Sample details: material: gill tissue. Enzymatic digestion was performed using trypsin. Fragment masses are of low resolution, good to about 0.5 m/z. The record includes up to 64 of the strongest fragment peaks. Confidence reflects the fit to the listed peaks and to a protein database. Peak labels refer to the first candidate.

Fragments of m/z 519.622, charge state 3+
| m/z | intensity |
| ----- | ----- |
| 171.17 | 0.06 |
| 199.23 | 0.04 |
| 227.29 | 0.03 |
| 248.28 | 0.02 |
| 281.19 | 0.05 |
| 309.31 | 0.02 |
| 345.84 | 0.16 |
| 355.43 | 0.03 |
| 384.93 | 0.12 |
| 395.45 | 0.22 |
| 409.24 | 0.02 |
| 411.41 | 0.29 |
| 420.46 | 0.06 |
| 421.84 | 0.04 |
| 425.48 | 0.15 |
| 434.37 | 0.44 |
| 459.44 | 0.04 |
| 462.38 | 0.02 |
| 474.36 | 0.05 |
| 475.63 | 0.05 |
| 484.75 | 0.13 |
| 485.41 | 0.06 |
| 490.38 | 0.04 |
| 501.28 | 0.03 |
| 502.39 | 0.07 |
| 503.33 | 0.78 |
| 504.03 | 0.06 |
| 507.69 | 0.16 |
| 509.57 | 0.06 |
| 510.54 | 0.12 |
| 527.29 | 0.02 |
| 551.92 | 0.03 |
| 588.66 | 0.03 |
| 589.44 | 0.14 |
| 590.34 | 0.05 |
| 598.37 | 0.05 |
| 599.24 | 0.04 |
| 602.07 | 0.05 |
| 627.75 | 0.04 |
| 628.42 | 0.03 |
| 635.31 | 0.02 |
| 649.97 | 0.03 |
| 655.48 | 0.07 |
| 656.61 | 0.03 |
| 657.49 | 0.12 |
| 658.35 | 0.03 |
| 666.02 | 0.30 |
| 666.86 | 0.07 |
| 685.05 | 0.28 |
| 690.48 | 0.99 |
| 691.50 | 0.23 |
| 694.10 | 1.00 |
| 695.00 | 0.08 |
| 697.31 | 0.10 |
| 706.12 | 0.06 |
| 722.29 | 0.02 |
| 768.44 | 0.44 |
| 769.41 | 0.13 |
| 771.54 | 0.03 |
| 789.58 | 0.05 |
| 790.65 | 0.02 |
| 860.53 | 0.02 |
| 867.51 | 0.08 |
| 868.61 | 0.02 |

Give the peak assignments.
248.28: y(2)
474.36: y(4)
589.44: y(5)
690.48: y(6)
345.84: y(6)²⁺
789.58: y(7)
395.45: y(7)²⁺
860.53: y(8)
694.10: y(13)²⁺
171.17: b(2)
485.41: b(5)
697.31: b(7)
768.44: b(8)
384.93: b(8)²⁺
867.51: b(9)
434.37: b(9)²⁺
484.75: b(10)²⁺
655.48: b(13)²⁺
706.12: b(14)²⁺
771.54: y(7)-H2O
685.05: y(13)-H2O²⁺
425.48: b(9)-H2O²⁺
590.34: y(5) iso1
691.50: y(6) iso1
769.41: b(8) iso1
790.65: y(7) iso1
868.61: b(9) iso1

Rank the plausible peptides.
AVAKDPDAVTDILTK [very high]